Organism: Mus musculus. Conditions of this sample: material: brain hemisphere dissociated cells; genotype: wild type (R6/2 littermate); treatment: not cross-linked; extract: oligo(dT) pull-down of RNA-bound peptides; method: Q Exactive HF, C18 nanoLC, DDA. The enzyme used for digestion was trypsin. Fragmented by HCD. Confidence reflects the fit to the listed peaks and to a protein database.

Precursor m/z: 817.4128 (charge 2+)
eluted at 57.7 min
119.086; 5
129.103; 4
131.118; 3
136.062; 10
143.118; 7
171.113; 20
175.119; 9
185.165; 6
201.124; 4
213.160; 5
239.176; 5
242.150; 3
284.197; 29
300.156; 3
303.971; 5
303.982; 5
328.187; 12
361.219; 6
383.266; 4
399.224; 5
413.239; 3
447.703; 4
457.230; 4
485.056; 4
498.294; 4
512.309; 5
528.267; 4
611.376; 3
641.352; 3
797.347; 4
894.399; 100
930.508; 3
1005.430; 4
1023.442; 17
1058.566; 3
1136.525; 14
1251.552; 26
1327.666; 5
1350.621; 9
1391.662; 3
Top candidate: AVLVDLEPGTM[Dioxidation]DSVR
Chance of being right: 0.85
Modifications: dioxidation on M11
Chemical formula: C68H116N18O26S
Intensity explained: 77%
Bonds covered: 9 of 14
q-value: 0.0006
Neutral mass: 1632.811 Da
Residues the ladder does not order: A1-V2, G9-D12, S13-V14
What each peak is:
119.086; 5 <unassigned>
129.103; 4 <unassigned>
131.118; 3 <unassigned>
136.062; 10 <unassigned>
143.118; 7 <a_2+>
171.113; 20 <b_2+>
175.119; 9 <y_1+>
185.165; 6 <VL-CO internal>
201.124; 4 <unassigned>
213.160; 5 <VL internal>
239.176; 5 <unassigned>
242.150; 3 <unassigned>
284.197; 29 <b_3+>
300.156; 3 <unassigned>
303.971; 5 <unassigned>
303.982; 5 <unassigned>
328.187; 12 <LVD internal>
361.219; 6 <y_3+>
383.266; 4 <b_4+>
399.224; 5 <unassigned>
413.239; 3 <unassigned>
447.703; 4 <y_8++>
457.230; 4 <VDLE internal>
485.056; 4 <unassigned>
498.294; 4 <b_5+>
512.309; 5 <unassigned>
528.267; 4 <unassigned>
611.376; 3 <b_6+>
641.352; 3 <unassigned>
797.347; 4 <y_7+>
894.399; 100 <y_8+>
930.508; 3 <unassigned>
1005.430; 4 <y_9-H2O+>
1023.442; 17 <y_9+>
1058.566; 3 <unassigned>
1136.525; 14 <y_10+>
1251.552; 26 <y_11+>
1327.666; 5 <unassigned>
1350.621; 9 <y_12+>
1391.662; 3 <unassigned>